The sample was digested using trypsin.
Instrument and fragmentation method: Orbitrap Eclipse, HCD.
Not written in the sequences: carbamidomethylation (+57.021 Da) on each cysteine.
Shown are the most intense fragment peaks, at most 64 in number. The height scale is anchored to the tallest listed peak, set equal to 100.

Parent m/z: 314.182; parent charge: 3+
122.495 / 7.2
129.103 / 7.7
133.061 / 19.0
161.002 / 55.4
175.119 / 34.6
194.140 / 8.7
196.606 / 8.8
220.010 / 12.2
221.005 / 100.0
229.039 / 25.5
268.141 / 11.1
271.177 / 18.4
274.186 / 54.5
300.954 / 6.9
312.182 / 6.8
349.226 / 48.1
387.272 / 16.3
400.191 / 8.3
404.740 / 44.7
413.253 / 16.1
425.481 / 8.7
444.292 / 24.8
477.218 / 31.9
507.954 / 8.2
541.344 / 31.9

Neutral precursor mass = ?
Mass (neutral) 939.524 Da, computed as (m/z − 1.00728) × 3.

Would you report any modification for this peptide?
Negative.

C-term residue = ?
R, arginine.

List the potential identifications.
* DQRPGLVR | 0.99

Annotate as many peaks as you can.
175.119 y1 | 274.186 y2 | 387.272 y3 | 194.140 y3 2+ | 444.292 y4 | 541.344 y5 | 271.177 y5 2+ | 349.226 y6 2+ | 413.253 y7 2+ | 400.191 b3 | 404.740 y7-NH3 2+